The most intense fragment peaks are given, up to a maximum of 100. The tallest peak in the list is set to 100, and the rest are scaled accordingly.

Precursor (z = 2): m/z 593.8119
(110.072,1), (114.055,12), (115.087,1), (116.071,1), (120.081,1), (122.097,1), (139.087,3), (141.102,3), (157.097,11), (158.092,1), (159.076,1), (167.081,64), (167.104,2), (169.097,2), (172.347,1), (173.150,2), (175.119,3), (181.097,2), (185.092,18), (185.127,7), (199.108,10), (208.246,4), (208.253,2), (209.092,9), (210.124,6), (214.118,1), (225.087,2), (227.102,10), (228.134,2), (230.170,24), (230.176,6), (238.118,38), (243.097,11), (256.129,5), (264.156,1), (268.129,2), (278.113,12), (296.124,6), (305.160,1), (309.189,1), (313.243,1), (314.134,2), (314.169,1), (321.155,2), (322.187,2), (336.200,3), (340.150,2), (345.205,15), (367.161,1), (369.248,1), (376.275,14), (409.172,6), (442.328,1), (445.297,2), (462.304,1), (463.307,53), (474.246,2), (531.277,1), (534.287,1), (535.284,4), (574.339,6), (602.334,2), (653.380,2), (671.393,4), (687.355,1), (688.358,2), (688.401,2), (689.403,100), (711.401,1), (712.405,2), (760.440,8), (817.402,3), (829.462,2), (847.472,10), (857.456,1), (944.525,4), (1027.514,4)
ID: [Acetyl]-AEPSAPESK[TMT6plex]
Probability: 99%
PTMs: acetylation on the N-terminus and a TMT 6/10/11-plex tag on K9; Chemical formula: C48[13C]4H84N11[15N]O19; Intensity explained: 81%; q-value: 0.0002; Protein: Dolichyl-diphosphooligosaccharide--protein glycosyltransferase subunit STT3B (STT3B, Q8TCJ2); Protein positions: 2-10; Neutral mass: 1185.609 Da; Stretches of unproven order: P6-E7
Peak labels: b_1 = 114.055, int. AP-28 = 141.102, int. PS-28 = 157.097, int. SA = 159.076, int. PS-18 = 167.081, int. AP = 169.097, int. PS = 185.092, int. EP-28 = 199.108, int. EP-18 = 209.092, b_2-18 = 225.087, int. EP = 227.102, cleaved tag = 230.170, int. PSA-18 = 238.118, b_2 = 243.097, int. PSA = 256.129, int. EPS-18 = 296.124, int. EPS = 314.134, y_4-18^2 = 336.200, b_3 = 340.150, y_4^2 = 345.205, y_1 = 376.275, b_4-18 = 409.172, y_2-18 = 445.297, y_2 = 463.307, y_3-18 = 574.339, y_4-18 = 671.393, y_4 = 689.403, y_5 = 760.440, y_6-18 = 829.462, y_6 = 847.472, y_7 = 944.525

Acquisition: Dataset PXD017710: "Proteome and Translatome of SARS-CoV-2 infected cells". Sample source (organism): Homo sapiens. Conditions of this sample: run type: fraction series; material: cells; fraction: 1. Proteins were subjected to digestion with trypsin. MS2 spectra: HCD, acquired on Q Exactive HF.